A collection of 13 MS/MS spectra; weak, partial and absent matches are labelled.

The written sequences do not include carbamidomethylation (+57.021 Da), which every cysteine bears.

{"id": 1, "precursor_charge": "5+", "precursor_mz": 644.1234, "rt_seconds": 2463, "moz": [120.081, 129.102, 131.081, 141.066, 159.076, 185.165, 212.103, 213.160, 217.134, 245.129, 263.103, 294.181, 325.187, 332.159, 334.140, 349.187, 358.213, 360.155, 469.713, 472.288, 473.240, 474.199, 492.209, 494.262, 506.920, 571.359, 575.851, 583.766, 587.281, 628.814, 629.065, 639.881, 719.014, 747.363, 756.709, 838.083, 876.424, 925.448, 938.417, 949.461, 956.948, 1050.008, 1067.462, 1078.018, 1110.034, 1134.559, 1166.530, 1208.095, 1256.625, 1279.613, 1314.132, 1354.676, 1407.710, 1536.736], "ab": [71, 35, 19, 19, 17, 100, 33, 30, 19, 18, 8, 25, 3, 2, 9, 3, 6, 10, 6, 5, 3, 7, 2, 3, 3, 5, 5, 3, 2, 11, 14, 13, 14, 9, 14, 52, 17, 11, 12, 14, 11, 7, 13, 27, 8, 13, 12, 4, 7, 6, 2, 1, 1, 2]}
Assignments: 294.181 (y_2), 494.262 (y_4), 938.417 (y_7), 469.713 (y_7^2+), 1067.462 (y_8), 1166.530 (y_9), 583.766 (y_9^2+), 1279.613 (y_10), 1407.710 (y_11), 956.948 (y_15^2+), 1078.018 (y_18^2+), 719.014 (y_18^3+), 1134.559 (y_19^2+), 756.709 (y_19^3+), 1208.095 (y_20^2+), 1256.625 (y_21^2+), 838.083 (y_21^3+), 1314.132 (y_22^2+), 876.424 (y_22^3+), 925.448 (y_23^3+), 213.160 (b_2), 129.102 (y_1-H2O), 185.165 (a_2), 131.081 (int GT-CO), 141.066 (int GT-H2O), 159.076 (int GT), 217.134 (int PF-CO), 245.129 (int PF), 263.103 (int FD), 334.140 (int AFD), 358.213 (int PFL), 360.155 (int FDP), 473.240 (int DPFL), 120.081 (imm. F)
Candidate: VLGTAFDPFLGGKNFDEKLVEHFCAEFK at M+1
Confidence: confident, 99%
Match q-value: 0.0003

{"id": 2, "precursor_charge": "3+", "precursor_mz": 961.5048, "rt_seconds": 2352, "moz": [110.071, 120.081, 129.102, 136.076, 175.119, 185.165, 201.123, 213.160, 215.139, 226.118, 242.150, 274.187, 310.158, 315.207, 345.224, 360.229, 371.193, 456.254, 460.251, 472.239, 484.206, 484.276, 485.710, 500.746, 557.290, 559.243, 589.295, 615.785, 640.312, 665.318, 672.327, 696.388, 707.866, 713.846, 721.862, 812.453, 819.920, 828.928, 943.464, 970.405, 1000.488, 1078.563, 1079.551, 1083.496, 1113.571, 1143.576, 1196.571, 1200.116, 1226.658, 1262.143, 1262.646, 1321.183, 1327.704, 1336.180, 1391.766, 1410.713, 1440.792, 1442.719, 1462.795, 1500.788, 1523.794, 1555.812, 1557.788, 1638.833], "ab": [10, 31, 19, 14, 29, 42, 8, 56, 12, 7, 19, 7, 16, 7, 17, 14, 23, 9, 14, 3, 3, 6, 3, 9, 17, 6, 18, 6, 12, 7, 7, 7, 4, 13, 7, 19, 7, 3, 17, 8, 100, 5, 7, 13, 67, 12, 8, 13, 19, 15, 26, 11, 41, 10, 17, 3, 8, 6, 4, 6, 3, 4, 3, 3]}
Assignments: 175.119 (y_1), 274.187 (y_2), 345.224 (y_3), 460.251 (y_4), 589.295 (y_5), 943.464 (y_6), 472.239 (y_6^2+), 1000.488 (y_7), 500.746 (y_7^2+), 1113.571 (y_8), 557.290 (y_8^2+), 1226.658 (y_9), 1327.704 (y_10), 1440.792 (y_11), 1262.143 (y_21^2+), 213.160 (b_2), 360.229 (b_3), 665.318 (b_12^2+), 1442.719 (b_13), 721.862 (b_13^2+), 1555.812 (b_14), 828.928 (b_15^2+), 1638.833 (b_15-H2O), 819.920 (b_15-H2O^2+), 185.165 (a_2), 215.139 (int IT), 484.206 (int PAAED), 120.081 (imm. F), 1262.646 (y_21^2+ 13C)
Candidate: VIFPAAEDKDQDLITIIGK(bio)EDAVR
Confidence: probable, 90%
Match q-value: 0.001

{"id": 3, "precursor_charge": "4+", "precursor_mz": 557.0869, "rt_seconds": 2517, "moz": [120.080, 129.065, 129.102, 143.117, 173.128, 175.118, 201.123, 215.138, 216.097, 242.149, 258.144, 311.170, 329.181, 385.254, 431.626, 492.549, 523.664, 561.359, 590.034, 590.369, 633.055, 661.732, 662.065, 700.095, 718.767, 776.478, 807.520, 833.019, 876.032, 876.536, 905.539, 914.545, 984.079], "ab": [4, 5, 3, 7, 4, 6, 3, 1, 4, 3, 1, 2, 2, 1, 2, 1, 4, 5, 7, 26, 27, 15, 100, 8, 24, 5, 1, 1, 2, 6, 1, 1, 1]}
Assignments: 175.118 (y_1), 385.254 (y_3), 590.034 (y_15^3+), 661.732 (y_17^3+), 129.065 (b_2), 242.149 (b_3), 329.181 (b_4), 807.520 (y_7-NH3), 876.032 (y_15-NH3^2+), 311.170 (b_4-H2O), 120.080 (imm. F), 590.369 (y_15^3+ 13C), 662.065 (y_17^3+ 13C), 876.536 (y_15-NH3^2+ 13C)
Candidate: AGLSQSLFERLVVLGIRPIR at M+1
Confidence: probable, 85%
Other candidates: none of these (unlikely, 15%)
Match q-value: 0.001

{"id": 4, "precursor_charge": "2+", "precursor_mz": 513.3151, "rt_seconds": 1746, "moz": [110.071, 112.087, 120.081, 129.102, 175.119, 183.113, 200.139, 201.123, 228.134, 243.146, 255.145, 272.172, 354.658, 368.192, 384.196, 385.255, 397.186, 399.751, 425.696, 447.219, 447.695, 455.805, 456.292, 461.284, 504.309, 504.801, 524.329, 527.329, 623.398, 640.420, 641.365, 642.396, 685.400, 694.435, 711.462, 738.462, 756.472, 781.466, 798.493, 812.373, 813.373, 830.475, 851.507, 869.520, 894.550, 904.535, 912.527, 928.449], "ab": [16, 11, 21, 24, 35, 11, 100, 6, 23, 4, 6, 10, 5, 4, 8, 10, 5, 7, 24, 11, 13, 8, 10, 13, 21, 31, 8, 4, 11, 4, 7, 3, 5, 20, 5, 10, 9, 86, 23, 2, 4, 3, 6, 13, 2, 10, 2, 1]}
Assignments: 175.119 (y_1), 272.172 (y_2), 385.255 (y_3), 640.420 (y_5), 711.462 (y_6), 798.493 (y_7), 399.751 (y_7^2+), 456.292 (y_8^2+), 228.134 (b_2), 851.507 (b_8), 255.145 (y_2-NH3), 524.329 (y_4-NH3), 623.398 (y_5-NH3), 694.435 (y_6-NH3), 781.466 (y_7-NH3), 894.550 (y_8-NH3), 368.192 (b_4-H2O), 200.139 (a_2), 504.309 (precursor-H2O^2+), 504.801 (precursor-NH3^2+), 183.113 (int IS-H2O), 201.123 (int IS), 112.087 (imm. R-NH3)
Candidate: NISAVRLPR
Confidence: confident, 99%
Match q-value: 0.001

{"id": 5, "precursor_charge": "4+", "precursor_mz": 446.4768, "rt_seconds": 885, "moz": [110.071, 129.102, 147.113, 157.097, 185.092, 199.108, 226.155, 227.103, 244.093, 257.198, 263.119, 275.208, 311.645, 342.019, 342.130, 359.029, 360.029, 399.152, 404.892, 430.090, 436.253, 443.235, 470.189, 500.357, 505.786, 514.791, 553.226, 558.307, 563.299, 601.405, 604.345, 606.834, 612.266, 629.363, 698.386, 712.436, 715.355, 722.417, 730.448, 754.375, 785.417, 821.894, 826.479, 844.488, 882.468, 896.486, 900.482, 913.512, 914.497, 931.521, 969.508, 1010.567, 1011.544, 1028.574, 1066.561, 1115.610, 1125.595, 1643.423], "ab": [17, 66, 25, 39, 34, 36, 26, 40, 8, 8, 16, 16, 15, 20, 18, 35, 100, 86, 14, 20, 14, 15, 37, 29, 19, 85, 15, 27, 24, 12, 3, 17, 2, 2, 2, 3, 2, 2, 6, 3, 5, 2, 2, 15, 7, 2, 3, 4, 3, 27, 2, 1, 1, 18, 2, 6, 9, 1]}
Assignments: 147.113 (y_1), 275.208 (y_2), 500.357 (y_4), 601.405 (y_5), 730.448 (y_6), 844.488 (y_7), 931.521 (y_8), 1028.574 (y_9), 514.791 (y_9^2+), 1115.610 (y_10), 558.307 (y_10^2+), 606.834 (y_11^2+), 404.892 (y_11^3+), 227.103 (b_2), 342.130 (b_3), 399.152 (b_4), 470.189 (b_5), 129.102 (y_1-H2O), 257.198 (y_2-H2O), 712.436 (y_6-H2O), 826.479 (y_7-H2O), 913.512 (y_8-H2O), 914.497 (y_8-NH3), 1010.567 (y_9-H2O), 1011.544 (y_9-NH3), 505.786 (y_9-H2O^2+), 553.226 (b_6-H2O), 199.108 (a_2), 157.097 (int PS-CO), 185.092 (int PS), 226.155 (int PK), 244.093 (int NE), 612.266 (int PSPSNE)
Candidate: (+26)-AEDGATPSPSNETPKKK
Confidence: probable, 90%
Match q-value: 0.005

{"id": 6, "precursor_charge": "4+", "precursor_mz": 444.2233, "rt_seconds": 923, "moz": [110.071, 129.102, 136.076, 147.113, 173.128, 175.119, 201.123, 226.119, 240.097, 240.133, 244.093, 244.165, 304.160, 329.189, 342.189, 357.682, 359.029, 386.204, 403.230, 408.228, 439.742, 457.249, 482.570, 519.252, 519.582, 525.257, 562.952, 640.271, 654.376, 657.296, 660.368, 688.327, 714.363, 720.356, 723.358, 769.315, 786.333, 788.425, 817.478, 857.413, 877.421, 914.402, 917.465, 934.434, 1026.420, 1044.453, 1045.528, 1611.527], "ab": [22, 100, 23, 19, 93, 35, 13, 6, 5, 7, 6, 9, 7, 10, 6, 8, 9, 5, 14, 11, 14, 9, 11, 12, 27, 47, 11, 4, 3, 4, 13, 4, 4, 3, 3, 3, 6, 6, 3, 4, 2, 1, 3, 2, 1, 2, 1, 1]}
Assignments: 175.119 (y_1), 304.160 (y_2), 403.230 (y_3), 660.368 (y_5), 788.425 (y_6), 917.465 (y_7), 1045.528 (y_8), 723.358 (y_11^2+), 482.570 (y_11^3+), 525.257 (y_12^3+), 562.952 (y_13^3+), 201.123 (b_2), 857.413 (b_7), 386.204 (y_3-NH3), 173.128 (a_2), 244.093 (int N(deam)Q)
Candidate: SLQERN(deam)QEQEKVER
Confidence: likely, 80%
Other candidates: SLQ(deam)ERNQEQEKVER (unlikely, 5%); SLQERNQ(deam)EQEKVER (unlikely, 5%)
Same sequence; the site is what is uncertain.

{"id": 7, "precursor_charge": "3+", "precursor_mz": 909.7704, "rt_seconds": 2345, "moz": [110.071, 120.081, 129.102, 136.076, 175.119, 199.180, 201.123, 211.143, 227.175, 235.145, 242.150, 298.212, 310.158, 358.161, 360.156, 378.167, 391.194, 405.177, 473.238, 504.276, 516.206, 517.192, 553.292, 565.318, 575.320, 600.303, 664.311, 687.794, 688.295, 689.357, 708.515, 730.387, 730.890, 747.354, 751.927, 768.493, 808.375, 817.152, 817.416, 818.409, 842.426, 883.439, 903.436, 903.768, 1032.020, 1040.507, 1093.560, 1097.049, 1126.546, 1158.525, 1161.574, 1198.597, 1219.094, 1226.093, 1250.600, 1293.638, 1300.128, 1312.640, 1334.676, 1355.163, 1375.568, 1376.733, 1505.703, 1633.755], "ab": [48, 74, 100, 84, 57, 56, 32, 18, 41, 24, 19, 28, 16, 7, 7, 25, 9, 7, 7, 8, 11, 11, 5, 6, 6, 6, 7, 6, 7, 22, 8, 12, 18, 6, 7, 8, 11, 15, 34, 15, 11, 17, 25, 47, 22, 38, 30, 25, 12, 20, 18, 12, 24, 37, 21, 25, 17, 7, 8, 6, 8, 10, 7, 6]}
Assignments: 175.119 (y_1), 391.194 (y_3), 504.276 (y_4), 575.320 (y_5), 689.357 (y_6), 817.416 (y_7), 1093.560 (y_9), 1040.507 (y_17^2+), 1097.049 (y_18^2+), 1161.574 (y_19^2+), 1226.093 (y_20^2+), 405.177 (b_3), 1505.703 (b_12), 1633.755 (b_13), 516.206 (b_4-H2O), 517.192 (b_4-NH3), 1375.568 (b_11-NH3), 687.794 (b_11-H2O^2+), 688.295 (b_11-NH3^2+), 808.375 (b_13-H2O^2+), 903.436 (precursor-H2O^3+), 903.768 (precursor-NH3^3+), 242.150 (int IQ), 120.081 (imm. F), 136.076 (imm. Y)
Candidate: QFEEIWERCGGIQYLQNAIESR at M+1
Confidence: confident, 99%
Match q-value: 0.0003

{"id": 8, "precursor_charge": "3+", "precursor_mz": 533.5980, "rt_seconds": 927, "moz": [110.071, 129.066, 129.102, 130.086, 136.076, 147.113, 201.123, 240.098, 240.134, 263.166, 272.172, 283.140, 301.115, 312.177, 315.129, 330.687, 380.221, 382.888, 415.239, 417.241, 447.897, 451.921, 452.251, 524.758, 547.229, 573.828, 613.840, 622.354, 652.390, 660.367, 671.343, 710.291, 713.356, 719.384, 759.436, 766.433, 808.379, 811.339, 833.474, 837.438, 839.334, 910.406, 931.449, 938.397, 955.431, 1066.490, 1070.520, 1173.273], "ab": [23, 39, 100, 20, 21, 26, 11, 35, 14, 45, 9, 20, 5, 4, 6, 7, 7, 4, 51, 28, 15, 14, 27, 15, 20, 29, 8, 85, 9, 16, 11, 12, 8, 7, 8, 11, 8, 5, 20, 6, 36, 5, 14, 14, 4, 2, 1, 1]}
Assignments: 147.113 (y_1), 417.241 (y_4), 660.367 (y_6), 330.687 (y_6^2+), 759.436 (y_7), 380.221 (y_7^2+), 547.229 (b_4), 710.291 (b_5), 839.334 (b_6), 938.397 (b_7), 1066.490 (b_8), 129.102 (y_1-H2O), 130.086 (y_1-NH3), 201.123 (y_2-NH3), 811.339 (a_6), 910.406 (a_7), 315.129 (int DQA), 136.076 (imm. Y)
Candidate: CRTEYEVKDQAAK at M+1
Confidence: probable, 90%
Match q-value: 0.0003

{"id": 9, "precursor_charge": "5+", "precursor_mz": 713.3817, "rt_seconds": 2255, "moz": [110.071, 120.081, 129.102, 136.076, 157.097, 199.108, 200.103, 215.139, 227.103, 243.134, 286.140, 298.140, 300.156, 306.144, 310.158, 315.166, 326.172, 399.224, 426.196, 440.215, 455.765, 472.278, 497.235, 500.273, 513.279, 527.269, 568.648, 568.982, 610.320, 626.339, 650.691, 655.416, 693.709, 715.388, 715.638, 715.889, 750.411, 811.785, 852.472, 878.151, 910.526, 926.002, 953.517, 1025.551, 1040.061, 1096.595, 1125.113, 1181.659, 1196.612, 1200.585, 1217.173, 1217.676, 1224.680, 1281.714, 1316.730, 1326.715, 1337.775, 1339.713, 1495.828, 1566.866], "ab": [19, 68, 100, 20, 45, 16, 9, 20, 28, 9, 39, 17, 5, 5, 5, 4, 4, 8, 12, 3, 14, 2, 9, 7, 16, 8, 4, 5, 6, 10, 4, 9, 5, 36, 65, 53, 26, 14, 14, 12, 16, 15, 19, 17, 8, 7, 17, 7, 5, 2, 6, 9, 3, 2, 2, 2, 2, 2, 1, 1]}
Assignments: 527.269 (y_5), 626.339 (y_6), 910.526 (y_9), 455.765 (y_9^2+), 1025.551 (y_10), 513.279 (y_10^2+), 1337.775 (y_13), 1495.828 (y_15), 1566.866 (y_16), 852.472 (y_17^2+), 568.648 (y_17^3+), 926.002 (y_18^2+), 650.691 (y_19^3+), 1040.061 (y_20^2+), 693.709 (y_20^3+), 1096.595 (y_21^2+), 1125.113 (y_22^2+), 750.411 (y_22^3+), 1181.659 (y_23^2+), 1217.173 (y_24^2+), 811.785 (y_24^3+), 1316.730 (y_26^2+), 878.151 (y_26^3+), 953.517 (y_28^3+), 157.097 (b_2), 286.140 (b_3), 399.224 (b_4), 500.273 (b_5), 1200.585 (b_12), 1196.612 (b_24-NH3^2+), 129.102 (a_2), 472.278 (a_5), 199.108 (int PE-CO), 200.103 (int AQ), 215.139 (int IT), 227.103 (int PE), 243.134 (int EI), 298.140 (int PEA), 300.156 (int GLE), 306.144 (int TGF), 426.196 (int PEAQ), 497.235 (int PEAQA), 610.320 (int PEAQAL), 110.071 (imm. H), 120.081 (imm. F), 568.982 (y_17^3+ 13C), 1217.676 (y_24^2+ 13C)
Candidate: GVEITGFPEAQALGLEVFHAGTALKN(deam)GKVVTHGGR at M+1
Confidence: probable, 90%

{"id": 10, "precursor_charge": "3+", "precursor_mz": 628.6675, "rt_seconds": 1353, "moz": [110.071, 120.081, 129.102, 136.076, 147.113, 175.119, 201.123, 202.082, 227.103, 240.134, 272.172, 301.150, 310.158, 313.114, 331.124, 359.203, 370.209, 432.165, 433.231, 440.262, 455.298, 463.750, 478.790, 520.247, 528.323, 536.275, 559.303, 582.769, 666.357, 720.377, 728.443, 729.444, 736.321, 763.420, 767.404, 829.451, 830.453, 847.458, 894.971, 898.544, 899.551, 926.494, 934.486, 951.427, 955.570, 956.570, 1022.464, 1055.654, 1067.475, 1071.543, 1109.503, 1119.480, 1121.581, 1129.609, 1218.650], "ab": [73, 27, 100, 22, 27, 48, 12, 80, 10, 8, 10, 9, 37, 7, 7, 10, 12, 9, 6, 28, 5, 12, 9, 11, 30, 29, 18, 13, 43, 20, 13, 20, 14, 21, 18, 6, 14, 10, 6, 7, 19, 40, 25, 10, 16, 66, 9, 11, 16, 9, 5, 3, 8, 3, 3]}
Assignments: 175.119 (y_1), 272.172 (y_2), 440.262 (y_4), 666.357 (y_6), 767.404 (y_7), 1121.581 (y_8), 763.420 (b_7), 559.303 (b_8^2+), 1218.650 (b_9), 110.071 (imm. H)
Candidate: RAEVLGHK(bio)TPEPAPR
Confidence: possible, 40%
Other candidates: none of these (possible, 60%)

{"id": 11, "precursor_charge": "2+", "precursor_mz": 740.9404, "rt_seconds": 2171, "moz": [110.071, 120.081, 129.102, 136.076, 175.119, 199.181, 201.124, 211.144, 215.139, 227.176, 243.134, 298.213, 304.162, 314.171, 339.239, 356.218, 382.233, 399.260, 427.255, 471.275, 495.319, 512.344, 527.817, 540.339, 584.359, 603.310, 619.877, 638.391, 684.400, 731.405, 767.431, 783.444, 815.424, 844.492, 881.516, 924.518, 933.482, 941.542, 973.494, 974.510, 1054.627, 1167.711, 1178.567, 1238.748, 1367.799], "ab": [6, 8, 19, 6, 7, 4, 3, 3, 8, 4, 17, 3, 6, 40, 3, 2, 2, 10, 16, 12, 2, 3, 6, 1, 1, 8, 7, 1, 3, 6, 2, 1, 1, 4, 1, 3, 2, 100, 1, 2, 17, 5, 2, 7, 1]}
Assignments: 175.119 (y_1), 304.162 (y_2), 603.310 (y_5), 731.405 (y_6), 844.492 (y_7), 941.542 (y_8), 471.275 (y_8^2+), 1054.627 (y_9), 527.817 (y_9^2+), 1167.711 (y_10), 584.359 (y_10^2+), 1238.748 (y_11), 619.877 (y_11^2+), 1367.799 (y_12), 684.400 (y_12^2+), 243.134 (b_2), 314.171 (b_3), 427.255 (b_4), 540.339 (b_5), 924.518 (y_8-NH3), 215.139 (a_2), 399.260 (a_4), 512.344 (a_5), 199.181 (int LL-CO), 211.144 (int LP), 227.176 (int LL), 298.213 (int ALL), 339.239 (int PLK), 638.391 (int PLKGLE)
Candidate: LEALLPLKGLEER
Confidence: confident, 99%
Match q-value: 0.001

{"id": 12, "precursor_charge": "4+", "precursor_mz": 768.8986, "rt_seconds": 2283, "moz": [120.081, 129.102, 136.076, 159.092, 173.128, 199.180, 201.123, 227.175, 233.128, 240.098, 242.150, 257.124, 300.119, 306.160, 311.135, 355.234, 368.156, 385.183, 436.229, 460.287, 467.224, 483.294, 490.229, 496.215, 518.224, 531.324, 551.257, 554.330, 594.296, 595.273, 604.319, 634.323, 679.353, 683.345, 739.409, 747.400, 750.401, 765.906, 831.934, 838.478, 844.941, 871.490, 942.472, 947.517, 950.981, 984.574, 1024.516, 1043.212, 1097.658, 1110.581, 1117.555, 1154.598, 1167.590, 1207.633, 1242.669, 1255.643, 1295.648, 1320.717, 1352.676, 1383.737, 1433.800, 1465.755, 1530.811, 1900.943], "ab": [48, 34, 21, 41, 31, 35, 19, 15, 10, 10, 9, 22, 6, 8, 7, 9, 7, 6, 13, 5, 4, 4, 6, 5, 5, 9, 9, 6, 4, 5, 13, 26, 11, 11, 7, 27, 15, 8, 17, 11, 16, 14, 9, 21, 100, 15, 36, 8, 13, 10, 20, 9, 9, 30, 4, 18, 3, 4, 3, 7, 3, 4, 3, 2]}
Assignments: 436.229 (y_3), 551.257 (y_4), 679.353 (y_5), 1154.598 (y_9), 1255.643 (y_10), 1383.737 (y_11), 1530.811 (y_12), 765.906 (y_12^2+), 844.941 (y_14^2+), 1900.943 (y_16), 950.981 (y_16^2+), 634.323 (y_16^3+), 1024.516 (y_17^2+), 683.345 (y_17^3+), 1117.555 (y_18^2+), 227.175 (b_2), 355.234 (b_3), 483.294 (b_4), 554.330 (b_5), 739.409 (b_7), 838.478 (b_8), 942.472 (y_16-NH3^2+), 199.180 (a_2), 242.150 (int IQ), 257.124 (int QQ), 300.119 (int PDS), 385.183 (int QQAG), 518.224 (int PDSAF), 120.081 (imm. F), 136.076 (imm. Y), 159.092 (imm. W)
Candidate: IIQQAGQVWFPDSAFKTYQAIKDFNR at M+1
Confidence: confident, 99%
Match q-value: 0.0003

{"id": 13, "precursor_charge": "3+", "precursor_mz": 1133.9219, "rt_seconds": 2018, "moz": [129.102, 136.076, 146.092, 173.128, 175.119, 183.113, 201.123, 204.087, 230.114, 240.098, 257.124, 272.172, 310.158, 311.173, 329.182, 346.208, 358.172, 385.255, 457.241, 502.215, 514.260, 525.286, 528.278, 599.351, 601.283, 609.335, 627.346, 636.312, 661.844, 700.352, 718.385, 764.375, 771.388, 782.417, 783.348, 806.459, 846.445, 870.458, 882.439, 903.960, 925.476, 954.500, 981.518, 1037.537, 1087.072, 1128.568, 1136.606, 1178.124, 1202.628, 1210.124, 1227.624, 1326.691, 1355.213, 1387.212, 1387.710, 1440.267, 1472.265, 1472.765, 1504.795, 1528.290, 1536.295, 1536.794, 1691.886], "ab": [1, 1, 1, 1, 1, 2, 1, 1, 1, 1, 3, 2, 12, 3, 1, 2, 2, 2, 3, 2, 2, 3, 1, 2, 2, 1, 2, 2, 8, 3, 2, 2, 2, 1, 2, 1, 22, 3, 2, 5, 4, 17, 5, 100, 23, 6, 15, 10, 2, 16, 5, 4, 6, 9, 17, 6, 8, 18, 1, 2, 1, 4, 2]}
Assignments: 175.119 (y_1), 272.172 (y_2), 385.255 (y_3), 954.500 (y_8), 661.844 (y_11^2+), 718.385 (y_12^2+), 782.417 (y_13^2+), 1691.886 (y_15), 846.445 (y_15^2+), 903.960 (y_16^2+), 1037.537 (y_19^2+), 1087.072 (y_20^2+), 1136.606 (y_21^2+), 1210.124 (y_22^2+), 1387.212 (y_23^2+), 1472.265 (y_25^2+), 1536.295 (y_26^2+), 201.123 (b_2), 329.182 (b_3), 457.241 (b_4), 514.260 (b_5), 627.346 (b_6), 981.518 (b_7), 1227.624 (b_9), 1326.691 (b_10), 1178.124 (y_22-CH4SO^2+), 1355.213 (y_23-CH4SO^2+), 1440.267 (y_25-CH4SO^2+), 183.113 (b_2-H2O), 311.173 (b_3-H2O), 609.335 (b_6-H2O), 173.128 (a_2), 599.351 (a_6), 230.114 (int TQ), 257.124 (int QQ), 358.172 (int TQQ), 502.215 (int K(bio)M(ox)), 525.286 (int GLK(bio)), 601.283 (int K(bio)M(ox)V), 700.352 (int K(bio)M(ox)VV), 1387.710 (y_23^2+ 13C), 1472.765 (y_25^2+ 13C), 1536.794 (y_26^2+ 13C)
Candidate: VTQQGLK(bio)M(ox)VVPGLDGAQIPRDPSQQELPR
Confidence: probable, 90%
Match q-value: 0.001

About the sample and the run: Material from Homo sapiens was analysed. The study asks how cells balance plasma membrane budding and late endosome fusion in extracellular vesicle release, following up a CRISPRa screen that identified MARCKSL1 as a regulator of CD63 surface display. These runs are gel bands from TurboID proximity biotinylation pull-downs used to find MARCKSL1 interaction partners in human cells. TurboID streptavidin pull-down gel bands; reduction, alkylation, in-gel trypsin digestion. Protease used: trypsin. Fragmentation | HCD.